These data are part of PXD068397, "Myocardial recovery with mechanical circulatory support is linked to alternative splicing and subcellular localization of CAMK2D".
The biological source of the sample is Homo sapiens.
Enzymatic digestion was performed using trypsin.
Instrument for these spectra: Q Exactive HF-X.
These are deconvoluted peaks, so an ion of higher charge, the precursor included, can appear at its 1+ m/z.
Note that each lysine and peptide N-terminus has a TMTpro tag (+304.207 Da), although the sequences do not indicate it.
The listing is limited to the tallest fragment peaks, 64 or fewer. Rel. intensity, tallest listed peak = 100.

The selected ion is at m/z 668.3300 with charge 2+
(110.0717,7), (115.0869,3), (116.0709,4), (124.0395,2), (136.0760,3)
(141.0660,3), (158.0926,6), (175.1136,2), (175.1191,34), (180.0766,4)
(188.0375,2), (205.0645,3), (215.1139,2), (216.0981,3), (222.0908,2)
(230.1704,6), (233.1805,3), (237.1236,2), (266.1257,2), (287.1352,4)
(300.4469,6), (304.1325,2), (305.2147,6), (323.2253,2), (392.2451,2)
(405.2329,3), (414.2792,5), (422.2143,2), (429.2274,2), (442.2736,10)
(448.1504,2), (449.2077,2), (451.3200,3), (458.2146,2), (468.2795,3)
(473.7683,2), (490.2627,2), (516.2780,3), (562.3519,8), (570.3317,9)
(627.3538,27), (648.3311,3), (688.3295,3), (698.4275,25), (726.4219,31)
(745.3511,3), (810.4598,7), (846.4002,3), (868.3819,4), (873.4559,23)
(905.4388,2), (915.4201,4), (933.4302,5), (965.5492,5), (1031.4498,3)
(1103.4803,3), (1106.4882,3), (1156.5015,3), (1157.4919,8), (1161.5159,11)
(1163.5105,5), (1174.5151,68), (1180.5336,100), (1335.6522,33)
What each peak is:
y1 175.1191
y4 490.2627
y6 648.3311
y8 868.3819
b1 468.2795
b3 688.3295
b4 745.3511
b5 846.4002
b6 933.4302
y1-17 158.0926
y2-17 287.1352
y4-17^2+ 237.1236
b6-18 915.4201
a6 905.4388
precursor 1335.6522
imm. Y 136.0760
whole tag 305.2147
Call: YGM[Dioxidation]GTSVER
Certainty: low